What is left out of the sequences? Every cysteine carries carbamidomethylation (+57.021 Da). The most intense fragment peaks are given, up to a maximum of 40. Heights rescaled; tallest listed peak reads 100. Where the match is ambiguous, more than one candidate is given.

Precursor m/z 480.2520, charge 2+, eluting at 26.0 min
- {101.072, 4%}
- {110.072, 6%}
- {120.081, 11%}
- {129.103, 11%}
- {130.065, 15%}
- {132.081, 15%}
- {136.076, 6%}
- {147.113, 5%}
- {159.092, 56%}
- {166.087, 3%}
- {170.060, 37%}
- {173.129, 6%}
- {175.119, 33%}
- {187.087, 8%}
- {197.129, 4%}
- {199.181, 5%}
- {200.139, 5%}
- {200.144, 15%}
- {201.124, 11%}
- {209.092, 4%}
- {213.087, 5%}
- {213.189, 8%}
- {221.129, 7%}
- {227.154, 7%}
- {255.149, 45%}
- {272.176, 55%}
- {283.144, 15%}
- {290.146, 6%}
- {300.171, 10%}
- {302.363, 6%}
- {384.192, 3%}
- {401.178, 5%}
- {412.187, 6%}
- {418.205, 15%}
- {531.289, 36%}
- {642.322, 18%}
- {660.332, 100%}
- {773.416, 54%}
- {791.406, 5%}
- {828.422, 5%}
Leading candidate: WLEIQDR, 99%
Elemental formula: C43H66N12O13
Calculated mass: 958.4872 Da
Precursor mass error: +2.3 ppm
Explained intensity: 58%
Cleavages seen: 6 of 6
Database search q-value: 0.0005
Precursor neutral mass: 958.489 Da
Stretches of unproven order: none
Peak assignments: y1 at 175.119, y2 at 290.146, y3 at 418.205, y4 at 531.289, y5 at 660.332, y6 at 773.416, b2 at 300.171, y3-17 at 401.178, y5-18 at 642.322, a2 at 272.176, Q immonium at 101.072, W immonium at 159.092

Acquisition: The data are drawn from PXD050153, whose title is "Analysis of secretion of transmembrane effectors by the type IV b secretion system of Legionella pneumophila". The sample under study is from Legionella pneumophila. Proteolytic enzyme: trypsin. Acquisition details: instrument Q Exactive, fragmentation HCD.